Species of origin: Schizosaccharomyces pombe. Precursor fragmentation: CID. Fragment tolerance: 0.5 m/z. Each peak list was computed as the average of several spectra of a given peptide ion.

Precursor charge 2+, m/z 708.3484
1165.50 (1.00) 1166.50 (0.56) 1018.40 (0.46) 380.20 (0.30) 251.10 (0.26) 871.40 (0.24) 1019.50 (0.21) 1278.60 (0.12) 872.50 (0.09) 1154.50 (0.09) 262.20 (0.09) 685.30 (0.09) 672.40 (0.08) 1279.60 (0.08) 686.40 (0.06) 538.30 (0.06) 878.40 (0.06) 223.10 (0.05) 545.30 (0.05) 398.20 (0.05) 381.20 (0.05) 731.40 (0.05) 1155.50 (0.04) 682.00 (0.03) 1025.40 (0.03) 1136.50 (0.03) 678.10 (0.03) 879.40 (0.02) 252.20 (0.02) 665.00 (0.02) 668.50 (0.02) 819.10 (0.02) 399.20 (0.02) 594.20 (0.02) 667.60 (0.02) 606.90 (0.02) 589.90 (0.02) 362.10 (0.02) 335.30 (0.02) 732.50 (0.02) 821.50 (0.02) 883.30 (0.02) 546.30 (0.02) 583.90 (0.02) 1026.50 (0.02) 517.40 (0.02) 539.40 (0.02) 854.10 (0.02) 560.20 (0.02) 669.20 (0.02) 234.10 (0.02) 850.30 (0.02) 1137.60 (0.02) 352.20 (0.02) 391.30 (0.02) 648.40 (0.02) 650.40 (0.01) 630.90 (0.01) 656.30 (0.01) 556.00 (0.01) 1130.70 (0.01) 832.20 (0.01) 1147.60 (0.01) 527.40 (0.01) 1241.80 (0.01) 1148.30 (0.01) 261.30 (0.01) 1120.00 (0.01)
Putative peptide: HLFFWFFESR
Posterior probability: 0.99
From protein: Carboxypeptidase Y (cpy1, O13849)
Matched peaks: {"a(2)": 223.10, "b(2)": 251.10, "y(2)": 262.20, "b(3)-18": 380.20, "b(3)": 398.20, "y(4)": 538.30, "y(4) isotope": 539.40, "b(4)": 545.30, "b(4) isotope": 546.30, "y(5)": 685.30, "b(5)": 731.40, "b(5) isotope": 732.50, "y(6)": 871.40, "y(6) isotope": 872.50, "b(6)": 878.40, "b(6) isotope": 879.40, "y(7)": 1018.40, "y(7) isotope": 1019.50, "b(7)": 1025.40, "b(7) isotope": 1026.50, "b(8)-18": 1136.50, "b(8)-18 isotope": 1137.60, "b(8)": 1154.50, "b(8) isotope": 1155.50, "y(8)": 1165.50, "y(8) isotope": 1166.50, "y(9)": 1278.60, "y(9) isotope": 1279.60}